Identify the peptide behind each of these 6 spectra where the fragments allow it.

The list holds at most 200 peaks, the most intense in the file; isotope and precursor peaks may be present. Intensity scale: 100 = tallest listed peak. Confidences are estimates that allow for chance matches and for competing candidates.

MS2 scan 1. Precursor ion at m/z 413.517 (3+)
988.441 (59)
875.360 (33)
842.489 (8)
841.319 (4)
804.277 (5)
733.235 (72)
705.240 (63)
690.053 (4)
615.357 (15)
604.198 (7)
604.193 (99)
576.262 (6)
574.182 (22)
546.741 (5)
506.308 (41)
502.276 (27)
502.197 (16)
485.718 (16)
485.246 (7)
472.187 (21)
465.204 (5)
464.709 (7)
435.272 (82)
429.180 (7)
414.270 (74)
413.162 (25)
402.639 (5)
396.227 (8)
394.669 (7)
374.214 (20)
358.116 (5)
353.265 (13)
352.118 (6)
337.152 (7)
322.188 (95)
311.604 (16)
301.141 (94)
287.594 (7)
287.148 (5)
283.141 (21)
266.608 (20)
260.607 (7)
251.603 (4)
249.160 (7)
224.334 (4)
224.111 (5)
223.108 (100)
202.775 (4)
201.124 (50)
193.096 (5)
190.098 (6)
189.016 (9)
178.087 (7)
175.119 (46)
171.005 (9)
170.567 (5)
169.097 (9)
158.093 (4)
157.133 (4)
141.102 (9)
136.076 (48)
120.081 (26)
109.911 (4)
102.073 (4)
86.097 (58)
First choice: SYISDEALFR and a calcium ion in place of two protons (+37.947 Da), position not fixed by the fragments [strong]
Observed mass: 1237.529 Da
Assigned peaks: {"175.12": "y1", "322.19": "y2", "435.27": "y3", "506.31": "y4", "337.15": "y5 2+", "394.67": "y6 2+", "875.36": "y7", "988.44": "y8", "576.26": "y9 2+", "733.24": "b6", "804.28": "b7", "158.09": "y1-NH3", "429.18": "y7-H2O 2+", "485.72": "y8-H2O 2+", "223.11": "a2", "705.24": "a6", "201.12": "int. IS", "352.12": "int. E[Cation:Ca]AL", "86.10": "immonium L/I", "120.08": "immonium F", "136.08": "immonium Y", "224.11": "a2 isotope"}

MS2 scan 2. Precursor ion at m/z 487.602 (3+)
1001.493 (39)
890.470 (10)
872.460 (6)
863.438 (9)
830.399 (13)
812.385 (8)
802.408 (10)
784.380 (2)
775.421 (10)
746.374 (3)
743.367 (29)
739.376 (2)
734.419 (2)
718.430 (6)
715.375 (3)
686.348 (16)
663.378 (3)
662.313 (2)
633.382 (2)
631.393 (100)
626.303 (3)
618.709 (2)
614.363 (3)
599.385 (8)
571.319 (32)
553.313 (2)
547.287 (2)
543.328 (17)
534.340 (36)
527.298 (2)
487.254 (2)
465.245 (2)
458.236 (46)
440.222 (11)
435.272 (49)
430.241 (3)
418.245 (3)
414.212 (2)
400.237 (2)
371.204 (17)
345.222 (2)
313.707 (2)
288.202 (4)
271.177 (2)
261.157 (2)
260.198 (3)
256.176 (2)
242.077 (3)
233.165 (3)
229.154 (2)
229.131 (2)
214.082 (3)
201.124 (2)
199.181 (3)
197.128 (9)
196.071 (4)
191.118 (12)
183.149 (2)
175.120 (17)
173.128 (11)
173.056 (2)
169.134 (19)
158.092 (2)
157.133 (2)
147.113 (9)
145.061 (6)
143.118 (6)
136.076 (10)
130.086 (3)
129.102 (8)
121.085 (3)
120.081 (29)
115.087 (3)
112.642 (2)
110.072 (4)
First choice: RVDSLN[Deamidated]GSPVFIR [very strong]
Observed mass: 1459.784 Da
Assigned peaks: {"175.12": "y1", "288.20": "y2", "435.27": "y3", "534.34": "y4", "631.39": "y5", "718.43": "y6", "890.47": "y8", "256.18": "b2", "371.20": "b3", "458.24": "b4", "571.32": "b5", "686.35": "b6", "743.37": "b7", "830.40": "b8", "158.09": "y1-NH3", "271.18": "y2-NH3", "418.25": "y3-NH3", "614.36": "y5-NH3", "872.46": "y8-H2O", "120.08": "b2-NH3 2+", "440.22": "b4-H2O", "553.31": "b5-H2O", "812.39": "b8-H2O", "430.24": "a4", "543.33": "a5", "715.38": "a7", "802.41": "a8", "145.06": "int. GS", "169.13": "int. PV-CO", "173.06": "int. N[Deamidated]G", "173.13": "int. SL-CO", "197.13": "int. PV", "201.12": "int. SL"}

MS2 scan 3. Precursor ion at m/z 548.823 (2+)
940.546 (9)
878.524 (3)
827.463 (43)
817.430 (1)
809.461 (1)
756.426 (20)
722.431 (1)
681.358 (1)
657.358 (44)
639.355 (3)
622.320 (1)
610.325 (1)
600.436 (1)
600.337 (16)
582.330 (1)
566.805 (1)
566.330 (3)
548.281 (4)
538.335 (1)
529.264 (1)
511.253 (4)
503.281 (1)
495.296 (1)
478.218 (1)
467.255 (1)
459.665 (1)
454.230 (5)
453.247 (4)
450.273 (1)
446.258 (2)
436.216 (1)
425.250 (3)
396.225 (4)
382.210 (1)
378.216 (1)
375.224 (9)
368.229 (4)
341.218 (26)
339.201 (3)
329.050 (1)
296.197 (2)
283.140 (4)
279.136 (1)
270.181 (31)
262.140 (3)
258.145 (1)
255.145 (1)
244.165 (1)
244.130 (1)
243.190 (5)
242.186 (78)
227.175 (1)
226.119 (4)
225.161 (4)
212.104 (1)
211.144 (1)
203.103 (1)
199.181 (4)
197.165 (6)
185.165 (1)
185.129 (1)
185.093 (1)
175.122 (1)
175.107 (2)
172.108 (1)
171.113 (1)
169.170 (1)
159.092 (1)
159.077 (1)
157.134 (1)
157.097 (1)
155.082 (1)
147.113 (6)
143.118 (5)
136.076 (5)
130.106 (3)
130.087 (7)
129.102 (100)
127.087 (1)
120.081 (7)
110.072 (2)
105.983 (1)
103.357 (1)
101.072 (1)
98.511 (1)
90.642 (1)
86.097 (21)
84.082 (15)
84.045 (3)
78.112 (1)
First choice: [Carbamidomethyl]-VLAVGPGALDK [strong]
Observed mass: 1095.631 Da
Assigned peaks: {"147.11": "y1", "262.14": "y2", "375.22": "y3", "446.26": "y4", "503.28": "y5", "600.34": "y6", "657.36": "y7", "756.43": "y8", "827.46": "y9", "940.55": "y10", "157.10": "b1", "270.18": "b2", "341.22": "b3", "130.09": "y1-NH3", "244.13": "y2-H2O", "582.33": "y6-H2O", "129.10": "a1", "242.19": "a2", "127.09": "int. GP-CO", "143.12": "int. AV-CO", "155.08": "int. GP", "157.13": "int. LA-CO", "171.11": "int. AV", "185.13": "int. LA", "212.10": "int. GPG", "226.12": "int. PGA", "283.14": "int. GPGA", "339.20": "int. PGAL", "454.23": "int. PGALD", "84.08": "immonium K-NH3", "86.10": "immonium L/I", "130.11": "a1 isotope", "243.19": "a2 isotope"}

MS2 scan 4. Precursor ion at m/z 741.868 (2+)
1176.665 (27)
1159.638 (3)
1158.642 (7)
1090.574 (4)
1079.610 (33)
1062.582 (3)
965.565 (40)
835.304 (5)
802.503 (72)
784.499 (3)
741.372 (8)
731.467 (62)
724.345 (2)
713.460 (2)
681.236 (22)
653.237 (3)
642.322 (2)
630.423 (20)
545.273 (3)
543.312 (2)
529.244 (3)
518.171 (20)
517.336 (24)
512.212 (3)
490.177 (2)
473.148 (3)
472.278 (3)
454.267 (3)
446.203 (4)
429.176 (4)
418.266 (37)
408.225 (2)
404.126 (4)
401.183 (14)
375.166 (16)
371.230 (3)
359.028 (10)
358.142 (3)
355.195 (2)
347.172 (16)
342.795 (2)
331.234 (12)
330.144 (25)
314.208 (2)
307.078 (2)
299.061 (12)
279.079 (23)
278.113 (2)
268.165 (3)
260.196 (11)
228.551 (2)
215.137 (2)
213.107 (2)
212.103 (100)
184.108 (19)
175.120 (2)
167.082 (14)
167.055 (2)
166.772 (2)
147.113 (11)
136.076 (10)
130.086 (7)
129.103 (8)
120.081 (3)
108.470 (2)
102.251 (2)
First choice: C[Pyro-carbamidomethyl]YPNYATLVSALK [moderate]
Observed mass: 1481.721 Da
Assigned peaks: {"147.11": "y1", "260.20": "y2", "331.23": "y3", "418.27": "y4", "517.34": "y5", "630.42": "y6", "731.47": "y7", "802.50": "y8", "965.57": "y9", "1079.61": "y10", "1176.67": "y11", "307.08": "b2", "404.13": "b3", "518.17": "b4", "681.24": "b5", "129.10": "y1-H2O", "130.09": "y1-NH3", "314.21": "y3-NH3", "713.46": "y7-H2O", "784.50": "y8-H2O", "1062.58": "y10-NH3", "1158.64": "y11-H2O", "835.30": "b7-H2O", "279.08": "a2", "490.18": "a4", "653.24": "a5", "184.11": "int. PN-CO", "212.10": "int. PN", "215.14": "int. TL", "278.11": "int. NY", "371.23": "int. LVSA", "375.17": "int. YPN", "446.20": "int. PNYA", "136.08": "immonium Y", "213.11": "int. PN isotope", "1159.64": "y11-H2O isotope"}

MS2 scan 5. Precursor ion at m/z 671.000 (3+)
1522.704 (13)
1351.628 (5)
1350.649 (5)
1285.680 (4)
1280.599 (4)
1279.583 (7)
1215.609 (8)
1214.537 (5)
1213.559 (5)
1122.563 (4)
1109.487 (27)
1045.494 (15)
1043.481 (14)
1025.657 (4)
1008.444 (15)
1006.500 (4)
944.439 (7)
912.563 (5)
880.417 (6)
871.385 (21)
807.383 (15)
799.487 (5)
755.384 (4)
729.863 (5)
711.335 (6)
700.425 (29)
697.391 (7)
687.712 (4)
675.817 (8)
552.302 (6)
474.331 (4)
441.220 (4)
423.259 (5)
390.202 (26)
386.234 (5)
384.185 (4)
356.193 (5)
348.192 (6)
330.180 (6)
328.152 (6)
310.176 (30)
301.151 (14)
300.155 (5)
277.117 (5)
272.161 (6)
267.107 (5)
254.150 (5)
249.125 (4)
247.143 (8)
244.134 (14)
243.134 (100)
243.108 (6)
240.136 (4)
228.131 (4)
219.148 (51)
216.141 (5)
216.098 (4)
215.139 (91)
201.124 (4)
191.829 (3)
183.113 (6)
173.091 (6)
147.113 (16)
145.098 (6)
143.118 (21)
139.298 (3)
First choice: LEFVTAAGITHGM[Oxidation]DELYK [very strong]
Observed mass: 2009.978 Da
Cleavage: one end was not made by the enzyme
Assigned peaks: {"147.11": "y1", "310.18": "y2", "423.26": "y3", "552.30": "y4", "871.39": "y7", "1008.44": "y8", "1109.49": "y9", "1279.58": "y11", "675.82": "y12 2+", "711.34": "y13 2+", "1522.70": "y14", "243.13": "b2", "390.20": "b3", "807.38": "y7-CH4SO", "944.44": "y8-CH4SO", "1045.49": "y9-CH4SO", "215.14": "a2", "145.10": "int. TA-CO", "173.09": "int. TA", "183.11": "int. VT-H2O", "201.12": "int. VT", "219.15": "int. FV-CO", "247.14": "int. FV", "249.13": "int. EF-CO", "254.15": "int. VTA-H2O", "272.16": "int. VTA", "277.12": "int. EF", "301.15": "int. TAAG", "330.18": "int. FVT-H2O", "348.19": "int. FVT", "216.14": "a2 isotope"}

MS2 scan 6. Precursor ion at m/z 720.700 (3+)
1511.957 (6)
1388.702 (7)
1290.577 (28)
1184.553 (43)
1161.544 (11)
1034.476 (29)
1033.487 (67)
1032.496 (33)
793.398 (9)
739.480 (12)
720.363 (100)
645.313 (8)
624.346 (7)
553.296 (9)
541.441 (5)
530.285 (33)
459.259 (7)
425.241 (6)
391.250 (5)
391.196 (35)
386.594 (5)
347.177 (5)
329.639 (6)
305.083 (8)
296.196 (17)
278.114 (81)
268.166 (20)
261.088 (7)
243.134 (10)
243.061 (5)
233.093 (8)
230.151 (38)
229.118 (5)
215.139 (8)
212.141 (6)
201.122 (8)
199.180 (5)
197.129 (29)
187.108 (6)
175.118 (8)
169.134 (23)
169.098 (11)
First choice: YNLIAPVVEQPQYN[Deamidated]AFHR [very strong]
Observed mass: 2159.078 Da
Assigned peaks: {"175.12": "y1", "530.29": "y4", "645.31": "y5", "1033.49": "y8", "1161.54": "y9", "1290.58": "y10", "793.40": "y13 2+", "278.11": "b2", "391.20": "b3", "261.09": "b2-NH3", "169.10": "int. AP", "169.13": "int. PV-CO", "197.13": "int. PV", "201.12": "int. VE-CO", "229.12": "int. VE", "268.17": "int. APV", "296.20": "int. PVV", "425.24": "int. PVVE", "553.30": "int. PVVEQ"}

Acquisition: Sampled organism(s): Verticillium dahliae JR2. Proteins were proteolysed with trypsin. The experiment used Q Exactive HF as its mass spectrometer. Fragment peaks have been charge-reduced to 1+ wherever their charge could be determined.